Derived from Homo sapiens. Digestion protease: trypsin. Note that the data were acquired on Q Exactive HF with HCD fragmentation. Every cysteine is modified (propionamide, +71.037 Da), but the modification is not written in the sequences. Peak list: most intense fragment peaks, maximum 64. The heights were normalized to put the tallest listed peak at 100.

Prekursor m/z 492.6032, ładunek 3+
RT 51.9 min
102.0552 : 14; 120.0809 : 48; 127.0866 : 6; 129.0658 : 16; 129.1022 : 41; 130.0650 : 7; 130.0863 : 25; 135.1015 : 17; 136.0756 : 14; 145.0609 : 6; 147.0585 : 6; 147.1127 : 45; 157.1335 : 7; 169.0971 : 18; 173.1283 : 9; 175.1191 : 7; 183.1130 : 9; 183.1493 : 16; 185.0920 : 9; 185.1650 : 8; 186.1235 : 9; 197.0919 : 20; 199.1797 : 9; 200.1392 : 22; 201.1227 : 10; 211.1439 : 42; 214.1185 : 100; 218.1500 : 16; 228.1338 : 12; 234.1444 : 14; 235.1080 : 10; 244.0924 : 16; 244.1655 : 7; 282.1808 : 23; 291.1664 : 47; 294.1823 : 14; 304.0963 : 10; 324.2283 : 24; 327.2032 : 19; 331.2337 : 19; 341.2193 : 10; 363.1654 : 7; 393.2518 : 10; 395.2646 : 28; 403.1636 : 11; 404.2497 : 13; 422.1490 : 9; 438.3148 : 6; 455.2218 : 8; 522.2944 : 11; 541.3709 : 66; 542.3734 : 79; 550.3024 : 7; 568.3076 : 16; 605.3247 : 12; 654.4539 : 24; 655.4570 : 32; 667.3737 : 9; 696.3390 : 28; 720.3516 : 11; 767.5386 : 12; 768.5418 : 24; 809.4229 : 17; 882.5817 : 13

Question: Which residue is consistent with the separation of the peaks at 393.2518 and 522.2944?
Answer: For a gap of 129.0426, the match is glutamate (E), with residue mass 129.0426.

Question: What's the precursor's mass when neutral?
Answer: 1474.788 Da, the result of (m/z minus 1.00728) times 3.

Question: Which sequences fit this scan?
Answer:
1. DPNKLVLCEVFK, probability 0.99

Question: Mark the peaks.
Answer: y1 +K (147.11); y2 +F (294.18); y3 +V (393.25); y4 +E (522.29); y5 +C (696.34); y6 +L (809.42); b4 (455.22); b5 +L (568.31); b6 +V (667.37); y1-H2O (129.10); y1-NH3 (130.09); b5-H2O (550.30); a2 (185.09); immonium E (102.06); immonium F (120.08)

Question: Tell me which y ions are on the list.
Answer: y1, y2, y3, y4, y5 and y6.

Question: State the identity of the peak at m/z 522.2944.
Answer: That's y4 at m/z 522.2944, in other words the last 4 residues (EVFK), charge 1+.

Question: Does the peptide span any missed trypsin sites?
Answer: The sequence shows 1: after K4.

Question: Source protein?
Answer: Glutamine synthetase (GLUL, P15104), residues 92 to 103.